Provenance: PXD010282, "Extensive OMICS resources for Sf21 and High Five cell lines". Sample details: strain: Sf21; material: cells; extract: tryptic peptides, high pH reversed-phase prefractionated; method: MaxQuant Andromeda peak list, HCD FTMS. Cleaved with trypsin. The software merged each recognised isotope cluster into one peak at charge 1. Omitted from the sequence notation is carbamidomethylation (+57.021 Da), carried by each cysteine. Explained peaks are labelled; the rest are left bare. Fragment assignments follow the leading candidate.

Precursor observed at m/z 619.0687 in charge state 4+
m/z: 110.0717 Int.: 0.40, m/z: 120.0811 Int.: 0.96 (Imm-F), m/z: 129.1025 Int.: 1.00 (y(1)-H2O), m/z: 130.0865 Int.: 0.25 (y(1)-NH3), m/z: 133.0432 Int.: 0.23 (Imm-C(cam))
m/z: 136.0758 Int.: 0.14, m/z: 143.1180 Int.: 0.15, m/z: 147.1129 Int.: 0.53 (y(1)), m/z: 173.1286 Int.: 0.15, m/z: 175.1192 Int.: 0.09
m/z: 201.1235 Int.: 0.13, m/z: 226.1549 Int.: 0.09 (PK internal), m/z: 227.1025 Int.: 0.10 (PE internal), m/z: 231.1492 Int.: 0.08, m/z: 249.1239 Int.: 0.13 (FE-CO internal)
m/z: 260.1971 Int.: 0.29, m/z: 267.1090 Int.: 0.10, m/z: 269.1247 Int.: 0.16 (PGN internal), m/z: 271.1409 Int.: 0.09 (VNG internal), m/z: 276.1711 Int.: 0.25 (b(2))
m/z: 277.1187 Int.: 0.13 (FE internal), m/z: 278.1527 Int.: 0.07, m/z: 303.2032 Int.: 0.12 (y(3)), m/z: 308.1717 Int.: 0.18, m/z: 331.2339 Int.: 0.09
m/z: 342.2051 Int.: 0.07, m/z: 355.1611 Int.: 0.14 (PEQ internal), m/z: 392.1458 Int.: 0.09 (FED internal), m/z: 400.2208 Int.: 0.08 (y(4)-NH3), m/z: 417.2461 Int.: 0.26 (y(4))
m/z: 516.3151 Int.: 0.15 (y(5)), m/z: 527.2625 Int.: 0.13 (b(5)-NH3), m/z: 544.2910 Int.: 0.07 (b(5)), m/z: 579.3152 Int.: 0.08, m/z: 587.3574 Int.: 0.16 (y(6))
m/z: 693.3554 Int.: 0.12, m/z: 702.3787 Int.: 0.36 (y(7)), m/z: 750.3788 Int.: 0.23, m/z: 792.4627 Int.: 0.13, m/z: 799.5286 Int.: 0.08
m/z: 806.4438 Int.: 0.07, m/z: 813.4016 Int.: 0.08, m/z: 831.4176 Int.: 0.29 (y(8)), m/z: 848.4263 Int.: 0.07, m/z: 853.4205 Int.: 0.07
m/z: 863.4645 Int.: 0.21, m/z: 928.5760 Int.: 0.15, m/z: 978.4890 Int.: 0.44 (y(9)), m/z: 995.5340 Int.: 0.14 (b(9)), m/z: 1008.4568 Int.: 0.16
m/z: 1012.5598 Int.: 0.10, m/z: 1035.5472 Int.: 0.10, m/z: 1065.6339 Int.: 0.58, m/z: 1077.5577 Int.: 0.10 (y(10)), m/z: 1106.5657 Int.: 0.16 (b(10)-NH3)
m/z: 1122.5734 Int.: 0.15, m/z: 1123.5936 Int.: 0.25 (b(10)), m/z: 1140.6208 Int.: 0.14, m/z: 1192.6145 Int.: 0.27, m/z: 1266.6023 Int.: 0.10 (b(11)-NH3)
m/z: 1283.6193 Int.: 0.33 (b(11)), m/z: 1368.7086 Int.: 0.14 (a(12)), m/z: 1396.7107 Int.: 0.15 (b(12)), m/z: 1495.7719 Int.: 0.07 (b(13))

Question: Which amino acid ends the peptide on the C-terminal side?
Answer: K (lysine).

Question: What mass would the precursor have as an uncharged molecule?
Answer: A neutral mass of 2472.246 Da follows from (m/z − 1.00728) × 4.

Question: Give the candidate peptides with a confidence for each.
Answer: KFPGNPKPEQCLVFEDAVNGVK
How sure: 99%
Close rivals: none

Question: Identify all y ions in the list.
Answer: y1, y3, y4, y5, y6, y7, y8, y9 and y10.

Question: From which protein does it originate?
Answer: pseudouridine 5'-phosphatase (LOC118277999, A0A2H1WMW9, Spodoptera frugiperda), residues 161 to 182.

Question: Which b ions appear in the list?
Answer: b2, b5, b9, b10, b11, b12 and b13.

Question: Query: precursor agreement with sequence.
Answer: Expected m/z 619.0691; deviation -0.6 ppm.